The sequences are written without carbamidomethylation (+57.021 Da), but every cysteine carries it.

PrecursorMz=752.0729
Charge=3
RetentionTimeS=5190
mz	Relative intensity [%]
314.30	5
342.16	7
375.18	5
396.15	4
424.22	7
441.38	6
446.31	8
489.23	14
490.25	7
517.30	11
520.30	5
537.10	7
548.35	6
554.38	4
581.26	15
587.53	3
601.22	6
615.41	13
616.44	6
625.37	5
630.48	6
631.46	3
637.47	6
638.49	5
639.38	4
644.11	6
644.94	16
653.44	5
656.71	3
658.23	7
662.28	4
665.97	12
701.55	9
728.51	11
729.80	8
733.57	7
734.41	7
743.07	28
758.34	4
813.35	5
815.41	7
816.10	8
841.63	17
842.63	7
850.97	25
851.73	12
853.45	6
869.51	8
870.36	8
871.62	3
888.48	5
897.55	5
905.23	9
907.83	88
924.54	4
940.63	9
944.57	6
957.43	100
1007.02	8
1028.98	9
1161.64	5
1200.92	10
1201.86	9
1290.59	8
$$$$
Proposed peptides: {"GANVVIADIAEEKGEQLAASIR": "confident, 99%"}
Modified residues: none; Elemental formula: C96H164N28O34; Theoretical neutral mass: 2253.1965 Da; Mass error: +0.2 ppm; Intensity explained: 52%; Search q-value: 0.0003; Taxon: Thermaerobacillus caldiproteolyticus; Measured neutral mass: 2253.197 Da; Order taken from the database: G1-N3, D8-I9, E11-K13, G14-Q16, S20-R22
Matched peaks: b4 = 342.16, y3 = 375.18, b5-NH3 = 424.22, b5 = 441.38, y4 = 446.31, y5 = 517.30, b6 = 554.38, b7 = 625.37, y6 = 630.48, y12++ = 665.97, y13++ = 701.55, y15++ = 815.41, y16++ = 850.97, b9 = 853.45, b17++ or y8-H2O = 869.51, b18++ = 905.23, y17++ = 907.83, b10 = 924.54, b19++ = 940.63, y9 = 944.57, y18++ = 957.43, y19++ = 1007.02

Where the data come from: The sample was taken from Thermaerobacillus caldiproteolyticus. Experimental condition: strain: 1A02591; material: culture supernatant (secretome); medium: casein medium (0.3% casein, 0.2% yeast extract, artificial seawater, pH 7.5); time: 12 h growth at 55°C; extract: TCA/acetone precipitated proteins, trypsin digest; genome: JAEILW000000000. Cleaved with trypsin. Spectra were recorded on LTQ Orbitrap Elite using CID fragmentation. Low-resolution MS/MS; allow 0.5 m/z on fragment masses.